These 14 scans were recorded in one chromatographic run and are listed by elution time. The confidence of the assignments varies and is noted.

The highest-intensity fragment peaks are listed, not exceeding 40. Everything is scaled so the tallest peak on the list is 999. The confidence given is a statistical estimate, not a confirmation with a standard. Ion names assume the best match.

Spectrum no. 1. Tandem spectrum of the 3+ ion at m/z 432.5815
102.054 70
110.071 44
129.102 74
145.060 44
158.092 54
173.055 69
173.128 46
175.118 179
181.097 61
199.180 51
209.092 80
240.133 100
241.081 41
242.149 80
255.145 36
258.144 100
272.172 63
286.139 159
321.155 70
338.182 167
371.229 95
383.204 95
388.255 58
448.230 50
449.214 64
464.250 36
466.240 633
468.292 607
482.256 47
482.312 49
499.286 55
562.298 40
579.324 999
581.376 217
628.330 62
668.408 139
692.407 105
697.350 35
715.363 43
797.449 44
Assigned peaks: 102.054 imm. E, 158.092 y1-NH3, 175.118 y1, 181.097 int. T[-18.0106]P, 240.133 b2-H2O, 242.149 int. IQ, 255.145 y2-NH3, 258.144 b2, 272.172 y2, 338.182 y3-NH3, 371.229 b3, 468.292 y4, 482.256 b4-NH3, 499.286 b4, 581.376 y5, 628.330 b5, 668.408 y6, 697.350 b6-H2O, 715.363 b6, 797.449 y7
Top hit: KEIQESLLT[-18.0106]PR 90%

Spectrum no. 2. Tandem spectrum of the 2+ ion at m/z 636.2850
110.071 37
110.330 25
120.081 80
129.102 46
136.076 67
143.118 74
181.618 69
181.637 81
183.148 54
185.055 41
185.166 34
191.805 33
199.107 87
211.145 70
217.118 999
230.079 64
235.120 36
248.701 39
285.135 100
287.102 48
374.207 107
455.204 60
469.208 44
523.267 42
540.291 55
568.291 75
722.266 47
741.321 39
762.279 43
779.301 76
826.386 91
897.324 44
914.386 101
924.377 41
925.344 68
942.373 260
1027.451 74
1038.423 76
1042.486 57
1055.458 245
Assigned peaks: 110.071 imm. H, 136.076 imm. Y, 183.148 int. LP-CO, 199.107 y2-H2O, 211.145 int. LP, 217.118 y2, 230.079 b2, 235.120 int. PH, 287.102 b3, 374.207 int. YLP, 455.204 int. PHGY, 568.291 int. PHGYL, 762.279 b8-NH3, 779.301 b8, 924.377 b9-H2O, 925.344 b9-NH3, 942.373 b9, 1038.423 b10-NH3, 1042.486 y10, 1055.458 b10
Top hit: DNGSNPHGYLPT 80% / something else 20%

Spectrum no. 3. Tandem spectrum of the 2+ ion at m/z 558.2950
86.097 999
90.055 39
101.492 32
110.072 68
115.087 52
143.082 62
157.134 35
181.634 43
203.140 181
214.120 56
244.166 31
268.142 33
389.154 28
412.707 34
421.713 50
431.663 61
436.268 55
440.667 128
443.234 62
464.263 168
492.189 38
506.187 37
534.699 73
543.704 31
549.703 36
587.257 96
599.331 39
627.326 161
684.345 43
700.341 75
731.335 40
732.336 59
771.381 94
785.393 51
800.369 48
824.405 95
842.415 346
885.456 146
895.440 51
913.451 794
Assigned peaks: 86.097 imm. L/I, 90.055 y1, 110.072 imm. H, 115.087 a2, 143.082 b2, 203.140 y2, 214.120 b3, 412.707 b9-H2O²⁺, 421.713 b9²⁺, 436.268 a5, 464.263 b5, 599.331 a6, 627.326 b6, 684.345 b7, 771.381 y8-H2O, 785.393 b8, 824.405 b9-H2O, 842.415 b9, 885.456 a10, 895.440 b10-H2O, 913.451 b10
Top hit: AAAIHYGTGAIA 99%

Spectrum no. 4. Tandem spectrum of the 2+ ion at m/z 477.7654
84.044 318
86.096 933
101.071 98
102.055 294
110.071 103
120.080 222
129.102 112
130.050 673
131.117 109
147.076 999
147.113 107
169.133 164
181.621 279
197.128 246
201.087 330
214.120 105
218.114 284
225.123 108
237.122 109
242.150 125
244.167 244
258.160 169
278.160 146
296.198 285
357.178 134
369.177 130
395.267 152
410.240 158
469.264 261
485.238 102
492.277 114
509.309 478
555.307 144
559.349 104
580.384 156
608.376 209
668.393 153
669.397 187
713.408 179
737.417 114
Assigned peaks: 84.044 imm. E-H2O, 101.071 imm. Q, 102.055 imm. E, 130.050 y1-NH3, 147.076 y1, 169.133 a2, 197.128 b2, 201.087 y2-NH3, 214.120 int. VN, 218.114 y2, 296.198 b3, 395.267 b4, 410.240 int. PVVN, 492.277 b5-NH3, 509.309 b5, 580.384 a6, 608.376 b6, 737.417 b7
Top hit: VPVVNVEAQ 99%

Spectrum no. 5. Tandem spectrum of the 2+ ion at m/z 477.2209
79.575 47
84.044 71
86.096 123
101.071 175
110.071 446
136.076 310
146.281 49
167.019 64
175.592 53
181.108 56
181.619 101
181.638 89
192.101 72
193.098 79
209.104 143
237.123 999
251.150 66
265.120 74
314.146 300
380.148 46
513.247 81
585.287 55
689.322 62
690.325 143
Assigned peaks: no assignments
Top hit: unassigned

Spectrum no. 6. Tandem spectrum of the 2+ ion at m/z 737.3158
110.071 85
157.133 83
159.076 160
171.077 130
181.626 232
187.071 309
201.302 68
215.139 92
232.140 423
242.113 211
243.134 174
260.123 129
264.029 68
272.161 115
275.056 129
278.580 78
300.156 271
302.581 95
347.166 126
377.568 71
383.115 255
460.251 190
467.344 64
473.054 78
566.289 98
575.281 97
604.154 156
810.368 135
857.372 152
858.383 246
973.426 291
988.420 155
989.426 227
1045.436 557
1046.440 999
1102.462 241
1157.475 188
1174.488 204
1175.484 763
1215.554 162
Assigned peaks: 159.076 a2, 187.071 b2, 232.140 y2, 272.161 a3, 300.156 b3, 347.166 y3, 460.251 y4, 575.281 y5, 857.372 y8, 988.420 y9, 1045.436 y10, 1174.488 y11
Top hit: DAIEGMN[-17.0265]GQDLDGR 60% / DAIEGMNGQ[-17.0265]DLDGR 15% / something else 25%

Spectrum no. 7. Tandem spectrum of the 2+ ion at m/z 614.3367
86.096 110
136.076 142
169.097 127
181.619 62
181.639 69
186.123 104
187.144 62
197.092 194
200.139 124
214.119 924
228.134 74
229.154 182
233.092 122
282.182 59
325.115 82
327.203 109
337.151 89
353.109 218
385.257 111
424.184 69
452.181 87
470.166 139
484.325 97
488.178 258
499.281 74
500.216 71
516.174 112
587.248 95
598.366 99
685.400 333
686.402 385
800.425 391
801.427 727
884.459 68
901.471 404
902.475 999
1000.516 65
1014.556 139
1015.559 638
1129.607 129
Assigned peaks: 86.096 imm. L/I, 186.123 a2, 197.092 b2-NH3, 214.119 b2, 229.154 y2, 327.203 b3, 385.257 y3, 484.325 y4, 598.366 y5, 685.400 y6, 800.425 y7, 901.471 y8, 1014.556 y9
Top hit: VNLTDSNVRPL 99%

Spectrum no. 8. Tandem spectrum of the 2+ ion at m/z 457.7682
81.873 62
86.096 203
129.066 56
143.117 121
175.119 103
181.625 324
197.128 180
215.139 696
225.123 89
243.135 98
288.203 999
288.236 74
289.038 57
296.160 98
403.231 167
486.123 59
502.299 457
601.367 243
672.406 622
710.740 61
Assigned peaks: 86.096 imm. L/I, 175.119 y1, 215.139 a2, 225.123 b2-H2O, 243.135 b2, 288.203 y2, 296.160 b3-H2O, 403.231 y3, 502.299 y4, 601.367 y5, 672.406 y6
Top hit: EIAVVDLR 99%

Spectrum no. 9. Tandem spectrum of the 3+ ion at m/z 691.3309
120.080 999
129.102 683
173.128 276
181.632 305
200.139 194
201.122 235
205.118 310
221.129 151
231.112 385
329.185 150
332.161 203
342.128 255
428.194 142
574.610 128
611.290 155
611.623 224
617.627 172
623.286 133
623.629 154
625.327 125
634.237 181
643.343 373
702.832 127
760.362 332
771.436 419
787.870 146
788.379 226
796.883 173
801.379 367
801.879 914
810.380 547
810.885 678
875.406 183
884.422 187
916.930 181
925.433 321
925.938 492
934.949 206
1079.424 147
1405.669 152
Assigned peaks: 120.080 imm. F, 173.128 int. SL-CO, 200.139 b2, 201.122 int. SL, 205.118 y2, 329.185 b3, 342.128 int. PED, 625.327 b6-H2O, 634.237 int. PEDYE, 643.343 b6, 702.832 b12²⁺, 771.436 b7, 801.379 b15-H2O²⁺, 810.380 b15²⁺, 810.885 b15²⁺+i, 875.406 b16-NH3²⁺, 925.433 b17-H2O²⁺, 925.938 b17-H2O²⁺+i
Top hit: AKENSLKPEDYEGGTFTVS 90%

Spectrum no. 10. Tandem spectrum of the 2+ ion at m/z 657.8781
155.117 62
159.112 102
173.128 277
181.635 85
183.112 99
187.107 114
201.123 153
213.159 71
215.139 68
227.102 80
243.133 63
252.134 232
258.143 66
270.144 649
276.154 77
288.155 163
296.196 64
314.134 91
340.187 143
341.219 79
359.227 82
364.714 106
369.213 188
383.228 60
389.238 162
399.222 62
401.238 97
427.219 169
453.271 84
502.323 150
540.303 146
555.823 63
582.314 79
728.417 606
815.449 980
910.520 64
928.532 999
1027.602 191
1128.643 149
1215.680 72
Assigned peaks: 159.112 a2, 173.128 int. TV-CO, 183.112 int. TV-H2O, 187.107 b2, 201.123 int. TV, 213.159 int. VL, 215.139 int. EI-CO, 227.102 int. PE, 243.133 int. EI, 258.143 y2-H2O, 270.144 b3-H2O, 276.154 y2, 288.155 b3, 314.134 int. SPE, 340.187 int. PEI, 364.714 y6²⁺, 369.213 b4-H2O, 389.238 y3, 399.222 y7-H2O²⁺, 401.238 int. STVL, 427.219 int. LSPE, 453.271 int. PEII, 502.323 y4, 555.823 y10-H2O²⁺, 582.314 int. PEIIE, 728.417 y6, 815.449 y7, 910.520 y8-H2O, 928.532 y8, 1027.602 y9, 1128.643 y10, 1215.680 y11
Top hit: VSTVLSPEIIEK 99%

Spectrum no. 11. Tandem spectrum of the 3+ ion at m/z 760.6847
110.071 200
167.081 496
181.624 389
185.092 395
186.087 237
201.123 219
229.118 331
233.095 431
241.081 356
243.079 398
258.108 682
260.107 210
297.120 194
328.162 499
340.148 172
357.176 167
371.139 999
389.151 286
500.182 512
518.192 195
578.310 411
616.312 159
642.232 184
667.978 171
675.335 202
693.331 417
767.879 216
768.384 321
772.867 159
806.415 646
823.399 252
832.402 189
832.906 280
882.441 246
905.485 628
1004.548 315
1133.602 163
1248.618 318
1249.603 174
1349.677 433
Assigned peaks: 110.071 imm. H, 186.087 int. GQ, 201.123 int. EV-CO, 229.118 int. EV, 233.095 a2, 243.079 b2-H2O, 258.108 int. QE, 260.107 int. MQ, 328.162 y3, 357.176 int. QEV, 371.139 b3-H2O, 389.151 b3, 500.182 b4-H2O, 518.192 b4, 578.310 y5, 675.335 y12²⁺, 693.331 y6, 767.879 y14²⁺, 768.384 y14²⁺+i, 806.415 y7, 823.399 y15-H2O²⁺, 832.402 y15²⁺, 832.906 y15²⁺+i, 905.485 y8, 1004.548 y9, 1133.602 y10, 1248.618 y11, 1349.677 y12
Top hit: EMQEVEGQTDEVVLDHLHAT 99%

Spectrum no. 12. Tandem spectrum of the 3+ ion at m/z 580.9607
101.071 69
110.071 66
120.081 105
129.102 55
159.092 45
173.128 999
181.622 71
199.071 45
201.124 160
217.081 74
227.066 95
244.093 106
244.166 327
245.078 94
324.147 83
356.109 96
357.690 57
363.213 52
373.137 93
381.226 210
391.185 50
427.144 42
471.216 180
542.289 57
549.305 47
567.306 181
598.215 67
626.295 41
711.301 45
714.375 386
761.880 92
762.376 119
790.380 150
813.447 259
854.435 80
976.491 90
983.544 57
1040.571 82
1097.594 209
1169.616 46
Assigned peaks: 101.071 imm. Q, 110.071 imm. H, 120.081 imm. F, 129.102 y1-H2O, 159.092 imm. W, 173.128 a2, 201.124 b2, 217.081 int. DE-CO, 227.066 int. DE-H2O, 244.093 int. QD, 244.166 y2, 245.078 int. DE, 324.147 int. WH, 357.690 y5²⁺, 363.213 y3-H2O, 373.137 int. QDE, 381.226 y3, 471.216 int. FWH, 549.305 y10²⁺, 567.306 y4, 714.375 y5, 761.880 y14-H2O²⁺, 762.376 y14-NH3²⁺, 813.447 y6, 983.544 y8, 1040.571 y9, 1097.594 y10
Top hit: SIQDEAGGGLVFWHPK 99%

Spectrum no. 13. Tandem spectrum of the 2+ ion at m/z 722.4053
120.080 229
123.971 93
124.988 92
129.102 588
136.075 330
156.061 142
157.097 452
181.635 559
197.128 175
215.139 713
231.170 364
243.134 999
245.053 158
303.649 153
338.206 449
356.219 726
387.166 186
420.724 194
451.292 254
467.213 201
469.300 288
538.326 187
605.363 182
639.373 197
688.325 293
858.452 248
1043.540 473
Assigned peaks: 129.102 int. GV-CO, 157.097 int. GV, 215.139 a2, 231.170 y2, 243.134 b2, 338.206 b3-H2O, 356.219 b3, 451.292 b4-H2O, 469.300 b4, 538.326 b5-H2O, 639.373 b6-H2O, 858.452 b8, 1043.540 b10
Top hit: EIILSTNSGQIGVL 90%

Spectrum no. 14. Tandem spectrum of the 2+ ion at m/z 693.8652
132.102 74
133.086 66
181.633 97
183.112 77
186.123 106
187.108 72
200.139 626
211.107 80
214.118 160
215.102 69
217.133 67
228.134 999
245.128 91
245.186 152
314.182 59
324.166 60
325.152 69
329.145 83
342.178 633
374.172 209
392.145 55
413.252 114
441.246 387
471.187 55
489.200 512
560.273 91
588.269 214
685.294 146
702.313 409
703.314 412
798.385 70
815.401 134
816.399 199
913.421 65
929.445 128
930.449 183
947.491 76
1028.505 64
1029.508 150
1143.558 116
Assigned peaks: 132.102 y1, 186.123 int. NV-CO, 187.108 int. DV-CO, 200.139 a2, 211.107 b2-NH3, 214.118 int. NV, 215.102 int. DV, 217.133 int. PF-CO, 228.134 b2, 245.128 int. PF, 245.186 y2, 314.182 a3, 324.166 b3-H2O, 325.152 b3-NH3, 329.145 int. DVN, 342.178 b3, 374.172 int. PFE, 392.145 int. FED, 413.252 a4, 441.246 b4, 489.200 int. PFED, 588.269 int. PFEDV, 702.313 int. PFEDVN, 929.445 b8, 1028.505 b9
Top hit: NLNVPFEDVNIL 99%

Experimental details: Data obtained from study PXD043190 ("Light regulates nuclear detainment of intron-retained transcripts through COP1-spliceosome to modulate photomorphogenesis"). Organism of origin: Arabidopsis thaliana. Sample details: genotype: DCS1 overexpression (YFP tag); treatment: immunoprecipitation bait DCS1 (YFP tag). enzyme=trypsin. Fragment spectra were generated by HCD and measured on Orbitrap Fusion.